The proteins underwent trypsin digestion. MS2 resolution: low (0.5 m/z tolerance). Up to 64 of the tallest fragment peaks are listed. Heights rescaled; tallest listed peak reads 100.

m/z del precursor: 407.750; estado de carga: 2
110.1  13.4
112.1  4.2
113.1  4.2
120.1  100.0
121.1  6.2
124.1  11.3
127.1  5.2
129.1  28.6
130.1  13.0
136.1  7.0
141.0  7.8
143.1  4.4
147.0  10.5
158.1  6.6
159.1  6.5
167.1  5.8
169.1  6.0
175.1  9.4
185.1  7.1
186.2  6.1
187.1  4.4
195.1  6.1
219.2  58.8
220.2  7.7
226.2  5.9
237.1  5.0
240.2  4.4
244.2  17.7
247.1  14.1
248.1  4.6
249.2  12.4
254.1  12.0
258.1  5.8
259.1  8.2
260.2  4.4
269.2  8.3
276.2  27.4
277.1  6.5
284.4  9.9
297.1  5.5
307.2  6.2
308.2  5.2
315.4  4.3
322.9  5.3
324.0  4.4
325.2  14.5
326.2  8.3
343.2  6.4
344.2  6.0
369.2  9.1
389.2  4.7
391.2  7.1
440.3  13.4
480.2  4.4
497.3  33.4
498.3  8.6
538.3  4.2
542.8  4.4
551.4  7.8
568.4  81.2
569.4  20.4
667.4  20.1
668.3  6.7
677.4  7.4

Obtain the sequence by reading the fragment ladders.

The precursor at m/z 407.750 with charge 2+ has a neutral mass of 813.485 Da.

The y series is read from the C-terminus and starts from water plus a proton (19.018):
y1 175.1: +156.1 = R
y3 369.2: +194.1 = a gap, perhaps G + H, or P + P
y4 440.3: +71.1 = A
y5 568.4: +128.1 = K/Q
y6 667.4: +99.0 = V
From the last y ion to the intact peptide (MH+): 147.1 = F

What the steps support is FV(K/Q)A[194.1 Da]R; they leave the rest open.

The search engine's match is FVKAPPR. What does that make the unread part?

Gap 194.1 -> PP (194.106)
Peptide mass: 813.486 Da (calculated).

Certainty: 0.95
Annotated peaks:
| m/z | ion |
|---|---|
| 568.4 | y(5) |
| 219.2 | a(2) |
| 569.4 | y(5) isotope |
| 667.4 | y(6) |
| 247.1 | b(2) |
| 440.3 | y(4) |
| 254.1 | y(2)-H2O |
| 175.1 | y(1) |
| 369.2 | y(3) |
| 551.4 | y(5)-NH3 |
| 668.3 | y(6) isotope |
| 158.1 | y(1)-NH3 |